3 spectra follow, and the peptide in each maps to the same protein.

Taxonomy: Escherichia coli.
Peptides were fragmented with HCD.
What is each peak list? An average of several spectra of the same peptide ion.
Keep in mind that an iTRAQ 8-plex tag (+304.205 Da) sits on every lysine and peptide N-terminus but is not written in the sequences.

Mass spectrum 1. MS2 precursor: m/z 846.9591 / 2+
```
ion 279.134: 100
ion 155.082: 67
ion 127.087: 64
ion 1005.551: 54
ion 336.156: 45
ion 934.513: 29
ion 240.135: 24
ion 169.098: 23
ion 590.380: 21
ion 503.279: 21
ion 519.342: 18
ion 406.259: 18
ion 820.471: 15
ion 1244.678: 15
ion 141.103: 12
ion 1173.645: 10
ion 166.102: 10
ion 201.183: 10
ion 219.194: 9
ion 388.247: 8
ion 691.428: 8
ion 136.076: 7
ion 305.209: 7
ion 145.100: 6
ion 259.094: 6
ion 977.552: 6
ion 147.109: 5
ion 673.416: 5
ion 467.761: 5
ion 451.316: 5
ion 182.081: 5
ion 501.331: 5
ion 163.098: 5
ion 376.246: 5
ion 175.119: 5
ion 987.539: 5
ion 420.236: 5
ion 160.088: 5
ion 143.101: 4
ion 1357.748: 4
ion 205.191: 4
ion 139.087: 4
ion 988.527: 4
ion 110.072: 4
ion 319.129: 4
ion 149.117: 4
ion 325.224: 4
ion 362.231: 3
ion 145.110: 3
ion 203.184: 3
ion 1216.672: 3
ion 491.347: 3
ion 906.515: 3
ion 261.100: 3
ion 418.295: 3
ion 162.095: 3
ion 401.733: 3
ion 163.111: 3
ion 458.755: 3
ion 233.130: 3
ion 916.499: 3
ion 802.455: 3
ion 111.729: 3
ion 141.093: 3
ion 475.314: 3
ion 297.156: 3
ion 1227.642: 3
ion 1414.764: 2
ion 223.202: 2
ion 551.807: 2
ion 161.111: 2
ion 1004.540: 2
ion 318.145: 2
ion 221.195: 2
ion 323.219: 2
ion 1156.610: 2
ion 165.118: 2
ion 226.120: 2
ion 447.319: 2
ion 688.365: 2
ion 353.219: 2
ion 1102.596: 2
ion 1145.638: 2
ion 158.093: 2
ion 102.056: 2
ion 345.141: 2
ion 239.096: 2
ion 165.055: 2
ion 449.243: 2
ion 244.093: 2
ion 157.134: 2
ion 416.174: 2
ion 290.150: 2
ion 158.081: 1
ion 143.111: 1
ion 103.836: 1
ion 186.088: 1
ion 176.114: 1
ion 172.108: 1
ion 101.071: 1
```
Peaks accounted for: 279.134 = y2 | 155.082 = GP internal | 127.087 = GP-CO internal | 1005.551 = b7 | 336.156 = y3 | 934.513 = b6 | 240.135 = APA internal | 169.098 = AP internal | 590.380 = b3 | 519.342 = b2 | 406.259 = b1 | 820.471 = b5 | 1244.678 = b10 | 141.103 = AP-CO internal | 1173.645 = b9 | 691.428 = b4 | 136.076 = imm Y | 305.209 = intact tag | 977.552 = a7 | 673.416 = b4-H2O | 182.081 = y1 | 501.331 = b2-H2O | 987.539 = b7-H2O | 1357.748 = b11 | 988.527 = b7-NH3 | 1216.672 = a10 | 491.347 = a2 | 906.515 = a6 | 916.499 = b6-H2O | 802.455 = b5-H2O | 1227.642 = b10-NH3 | 1414.764 = b12 | 318.145 = y3-H2O | 1156.610 = b9-NH3 | 688.365 = y7 | 353.219 = PAAI internal | 1102.596 = b8 | 1145.638 = a9 | 158.093 = NA-CO internal | 102.056 = imm E | 345.141 = TEN internal | 449.243 = y4 | 244.093 = EN internal | 416.174 = ATEN internal | 186.088 = NA internal
Best hit: TIATENAPAAIGPY
Reliability: firm, 99%

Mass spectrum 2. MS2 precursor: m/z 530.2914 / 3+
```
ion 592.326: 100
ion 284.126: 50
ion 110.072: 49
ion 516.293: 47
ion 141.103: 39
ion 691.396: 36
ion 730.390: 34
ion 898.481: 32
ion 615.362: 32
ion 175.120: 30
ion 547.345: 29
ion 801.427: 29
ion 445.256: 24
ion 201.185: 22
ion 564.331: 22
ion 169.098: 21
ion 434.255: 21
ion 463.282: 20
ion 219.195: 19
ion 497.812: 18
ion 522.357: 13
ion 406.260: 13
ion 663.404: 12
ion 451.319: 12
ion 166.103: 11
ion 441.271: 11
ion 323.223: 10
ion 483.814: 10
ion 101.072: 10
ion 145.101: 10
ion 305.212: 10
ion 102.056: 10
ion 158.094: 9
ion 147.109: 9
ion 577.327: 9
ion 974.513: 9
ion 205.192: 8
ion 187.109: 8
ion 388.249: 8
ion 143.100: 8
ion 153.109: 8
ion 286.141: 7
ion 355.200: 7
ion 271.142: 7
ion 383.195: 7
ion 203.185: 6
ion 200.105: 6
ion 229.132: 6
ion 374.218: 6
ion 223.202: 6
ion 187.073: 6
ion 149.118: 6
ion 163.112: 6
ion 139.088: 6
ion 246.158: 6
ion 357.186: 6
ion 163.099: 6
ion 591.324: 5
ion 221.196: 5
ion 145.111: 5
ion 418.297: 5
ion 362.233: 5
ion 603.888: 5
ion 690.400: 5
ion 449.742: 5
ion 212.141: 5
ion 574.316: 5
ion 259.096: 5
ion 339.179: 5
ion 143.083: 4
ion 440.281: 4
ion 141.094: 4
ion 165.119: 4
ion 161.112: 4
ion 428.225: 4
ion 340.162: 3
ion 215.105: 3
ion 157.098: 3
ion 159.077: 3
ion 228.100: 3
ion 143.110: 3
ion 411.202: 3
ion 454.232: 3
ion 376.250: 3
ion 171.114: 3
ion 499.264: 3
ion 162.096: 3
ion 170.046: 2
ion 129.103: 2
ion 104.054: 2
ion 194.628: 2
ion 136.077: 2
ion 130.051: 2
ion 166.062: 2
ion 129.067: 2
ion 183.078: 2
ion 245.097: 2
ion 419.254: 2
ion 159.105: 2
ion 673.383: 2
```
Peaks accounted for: 592.326 = b3 | 284.126 = PAD internal | 516.293 = y5 | 141.103 = PA-CO internal | 691.396 = b4 | 730.390 = y7 | 898.481 = y9 | 615.362 = y6 | 175.120 = y1 | 801.427 = y8 | 445.256 = y4 | 564.331 = a3 | 169.098 = PA internal | 463.282 = b2 | 406.260 = b1 | 663.404 = a4 | 101.072 = imm Q | 305.212 = intact tag | 102.056 = imm E | 158.094 = y1-NH3 | 974.513 = b7 | 187.109 = DV-CO internal | 286.141 = GEV internal | 271.142 = AAQ internal | 383.195 = GEVP internal | 200.105 = AQ internal | 229.132 = y2-NH3 | 374.218 = y3 | 187.073 = GE internal | 246.158 = y2 | 357.186 = y3-NH3 | 449.742 = y9²⁺ | 574.316 = b3-H2O | 143.083 = AA internal | 428.225 = y4-NH3 | 215.105 = DV internal | 159.077 = GE-CO internal | 454.232 = PADVA internal | 171.114 = VA internal | 673.383 = b4-H2O
Best hit: TGEVPADVAAQAR
Reliability: firm, 99%

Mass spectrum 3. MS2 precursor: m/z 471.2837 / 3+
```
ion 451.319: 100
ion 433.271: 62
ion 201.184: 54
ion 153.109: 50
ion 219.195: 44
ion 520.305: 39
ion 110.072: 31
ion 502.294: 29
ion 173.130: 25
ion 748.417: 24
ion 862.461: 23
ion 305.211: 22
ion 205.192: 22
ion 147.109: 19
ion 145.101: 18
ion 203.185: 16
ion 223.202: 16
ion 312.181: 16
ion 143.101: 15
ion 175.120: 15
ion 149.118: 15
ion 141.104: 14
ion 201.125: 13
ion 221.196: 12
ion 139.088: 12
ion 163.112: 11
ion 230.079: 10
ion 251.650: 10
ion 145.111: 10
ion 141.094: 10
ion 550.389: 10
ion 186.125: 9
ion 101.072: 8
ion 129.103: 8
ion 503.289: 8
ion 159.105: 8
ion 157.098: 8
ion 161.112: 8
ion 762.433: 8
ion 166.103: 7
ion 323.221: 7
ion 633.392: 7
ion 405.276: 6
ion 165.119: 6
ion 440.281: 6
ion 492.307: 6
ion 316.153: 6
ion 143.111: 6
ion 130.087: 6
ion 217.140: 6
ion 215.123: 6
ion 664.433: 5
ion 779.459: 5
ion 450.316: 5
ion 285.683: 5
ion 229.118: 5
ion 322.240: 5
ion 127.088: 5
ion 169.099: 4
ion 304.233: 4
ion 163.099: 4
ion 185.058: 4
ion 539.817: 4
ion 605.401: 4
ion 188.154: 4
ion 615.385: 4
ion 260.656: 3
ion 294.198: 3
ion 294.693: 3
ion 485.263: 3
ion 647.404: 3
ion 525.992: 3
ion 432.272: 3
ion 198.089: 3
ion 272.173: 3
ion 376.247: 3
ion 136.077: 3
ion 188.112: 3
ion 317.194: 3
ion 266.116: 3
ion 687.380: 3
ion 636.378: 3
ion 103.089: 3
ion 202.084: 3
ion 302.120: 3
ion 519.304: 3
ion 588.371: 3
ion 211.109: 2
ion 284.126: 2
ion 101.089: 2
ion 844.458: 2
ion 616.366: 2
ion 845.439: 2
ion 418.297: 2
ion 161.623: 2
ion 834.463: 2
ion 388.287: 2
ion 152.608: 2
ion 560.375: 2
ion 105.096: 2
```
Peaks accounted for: 451.319 = y1 | 433.271 = b1 | 520.305 = b2 | 502.294 = b2-H2O | 748.417 = b4 | 862.461 = b5 | 305.211 = intact tag | 550.389 = y2 | 101.072 = imm Q | 503.289 = b2-H2O isotope | 762.433 = y4-NH3 | 633.392 = b3 | 405.276 = a1 | 492.307 = a2 | 316.153 = SLD internal | 664.433 = y3 | 779.459 = y4 | 615.385 = b3-H2O | 647.404 = y3-NH3 | 844.458 = b5-H2O | 616.366 = b3-NH3 | 845.439 = b5-NH3 | 834.463 = a5
Best hit: QSLDNVK
Reliability: firm, 99%

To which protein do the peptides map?
2-iminobutanoate/2-iminopropanoate deaminase (ridA, P0AF93).

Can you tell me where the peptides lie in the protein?
TIATENAPAAIGPY (4-17), TGEVPADVAAQAR (39-51), QSLDNVK (52-58).

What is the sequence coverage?
27% (34 of 128 residues).